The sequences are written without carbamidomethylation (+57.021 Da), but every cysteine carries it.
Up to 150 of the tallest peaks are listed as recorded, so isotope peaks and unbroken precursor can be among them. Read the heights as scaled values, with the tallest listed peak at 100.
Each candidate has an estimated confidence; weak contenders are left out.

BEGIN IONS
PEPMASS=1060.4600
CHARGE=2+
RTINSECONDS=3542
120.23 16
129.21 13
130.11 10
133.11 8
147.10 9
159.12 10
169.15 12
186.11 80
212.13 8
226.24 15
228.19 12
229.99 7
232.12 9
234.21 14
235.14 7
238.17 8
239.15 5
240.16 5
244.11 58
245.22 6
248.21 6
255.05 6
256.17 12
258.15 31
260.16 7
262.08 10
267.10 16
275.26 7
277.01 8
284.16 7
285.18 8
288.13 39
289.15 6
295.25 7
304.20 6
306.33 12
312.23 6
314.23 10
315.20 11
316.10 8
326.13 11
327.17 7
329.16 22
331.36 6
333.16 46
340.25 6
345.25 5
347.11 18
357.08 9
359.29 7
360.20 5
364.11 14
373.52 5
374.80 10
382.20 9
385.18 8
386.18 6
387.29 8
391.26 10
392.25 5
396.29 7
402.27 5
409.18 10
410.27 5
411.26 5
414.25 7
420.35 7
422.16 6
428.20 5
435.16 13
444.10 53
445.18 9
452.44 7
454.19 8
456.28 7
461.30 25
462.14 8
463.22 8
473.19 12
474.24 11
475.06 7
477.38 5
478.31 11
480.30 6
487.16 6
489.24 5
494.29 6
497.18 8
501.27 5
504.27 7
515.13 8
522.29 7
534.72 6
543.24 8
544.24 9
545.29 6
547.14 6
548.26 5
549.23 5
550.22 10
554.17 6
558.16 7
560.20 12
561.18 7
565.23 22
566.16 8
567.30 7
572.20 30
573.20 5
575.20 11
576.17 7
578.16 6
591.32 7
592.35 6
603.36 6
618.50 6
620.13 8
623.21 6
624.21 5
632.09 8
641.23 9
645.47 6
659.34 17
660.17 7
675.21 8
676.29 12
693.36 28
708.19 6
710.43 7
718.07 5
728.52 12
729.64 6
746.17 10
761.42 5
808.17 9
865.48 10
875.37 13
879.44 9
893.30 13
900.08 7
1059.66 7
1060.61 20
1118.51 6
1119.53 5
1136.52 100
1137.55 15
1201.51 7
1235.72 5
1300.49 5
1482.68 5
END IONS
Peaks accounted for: 120.23 -> immonium F; 147.10 -> y(1); 169.15 -> b(2)-NH3; 186.11 -> b(2); 226.24 -> y(2)-H2O; 244.11 -> y(2); 315.20 -> b(3)-H2O; 333.16 -> b(3); 391.26 -> y(3); 461.30 -> y(4)-NH3; 463.22 -> b(4)-NH3; 478.31 -> y(4); 480.30 -> b(4); 549.23 -> b(5)-H2O; 550.22 -> b(5)-NH3; 565.23 -> y(5); 566.16 -> y(5) M+1; 567.30 -> b(5); 676.29 -> y(6)-NH3; 693.36 -> y(6); 879.44 -> y(8); 1118.51 -> y(10)-H2O; 1136.52 -> y(10); 1137.55 -> y(10) M+1; 1482.68 -> y(13)
Plausible peptides:
1) ANFFSASCVPCADQSSFPK - 0.99
Modified residues: only the fixed ones; Chemical formula: C92H134N24O30S2; Monoisotopic mass: 2118.9139 Da; Error: -4.0 ppm; Cleavages seen: 13 of 18; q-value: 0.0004; Precursor neutral mass: 2118.905 Da; Cleavage: one end was not made by the enzyme; Order not fixed by the main ion series: A1-N2, S7-V9, P10-C11, A12-D13

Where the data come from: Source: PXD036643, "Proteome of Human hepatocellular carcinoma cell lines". Organism of origin: Homo sapiens. Sample details: run type: fraction series; strain: HCCLM3; material: cultured cells; health: hepatocellular carcinoma; medium: DMEM with 10% fetal bovine serum; extract: whole-cell lysate tryptic peptides, high-pH reversed-phase fractionated; fraction: 5. Proteins were cut into peptides with trypsin. Data were collected with HCD fragmentation on Q Exactive HF. Fragments were measured at unit resolution, so match them within 0.5 m/z.